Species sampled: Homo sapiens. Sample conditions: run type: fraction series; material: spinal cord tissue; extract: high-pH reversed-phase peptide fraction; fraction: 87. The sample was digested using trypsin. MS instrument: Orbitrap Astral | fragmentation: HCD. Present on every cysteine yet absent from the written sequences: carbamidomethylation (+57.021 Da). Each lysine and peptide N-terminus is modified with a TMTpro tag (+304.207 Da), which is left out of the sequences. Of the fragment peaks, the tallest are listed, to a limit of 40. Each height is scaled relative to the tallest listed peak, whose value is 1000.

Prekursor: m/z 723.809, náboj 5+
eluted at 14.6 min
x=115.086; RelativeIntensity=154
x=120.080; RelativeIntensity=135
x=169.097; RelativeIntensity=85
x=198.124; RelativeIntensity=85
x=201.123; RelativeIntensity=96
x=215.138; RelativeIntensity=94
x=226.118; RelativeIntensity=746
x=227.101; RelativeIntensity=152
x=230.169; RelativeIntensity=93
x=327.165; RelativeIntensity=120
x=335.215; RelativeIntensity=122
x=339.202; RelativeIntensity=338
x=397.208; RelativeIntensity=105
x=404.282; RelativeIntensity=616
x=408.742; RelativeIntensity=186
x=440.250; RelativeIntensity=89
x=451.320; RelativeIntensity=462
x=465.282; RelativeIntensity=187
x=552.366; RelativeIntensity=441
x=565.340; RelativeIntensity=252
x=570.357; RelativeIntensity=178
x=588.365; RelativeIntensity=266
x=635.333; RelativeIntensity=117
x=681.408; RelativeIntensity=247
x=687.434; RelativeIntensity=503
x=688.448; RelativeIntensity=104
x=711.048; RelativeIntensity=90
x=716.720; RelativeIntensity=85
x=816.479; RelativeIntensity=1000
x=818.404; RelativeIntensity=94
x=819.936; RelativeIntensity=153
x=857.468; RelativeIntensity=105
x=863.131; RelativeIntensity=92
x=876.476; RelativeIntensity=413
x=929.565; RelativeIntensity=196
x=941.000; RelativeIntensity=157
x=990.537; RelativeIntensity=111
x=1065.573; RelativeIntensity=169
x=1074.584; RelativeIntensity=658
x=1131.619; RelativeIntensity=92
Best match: VPSVEIVTPQLPAVEIEEGRLEMIETK, 0.99
Mods: only the fixed ones
Formula: C149[13C]14H274N34[15N]4O50S
Matched intensity: 79%
Backbone bonds with an ion: 14 of 26
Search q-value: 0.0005
Protein's organism: Homo sapiens
Order taken from the database: P2-S3, T8-L11, P12-A13, E17-I24
Explained peaks:
y1: 451.32
y2: 552.37
y3: 681.41
y11++: 819.94
y12++: 876.48
y13++: 941.00
y14++: 990.54
y16++: 1074.58
y16+++: 716.72
y20+++: 863.13
b1: 404.28
b3: 588.37
b4: 687.43
b5: 816.48
b6: 929.57
y16-H2O++: 1065.57
b3-H2O: 570.36
internal PA: 169.10
internal PQ-CO: 198.12
internal VT: 201.12
internal PQ: 226.12
internal TPQ: 327.17
internal PQL: 339.20
internal PAVE: 397.21
internal TPQL: 440.25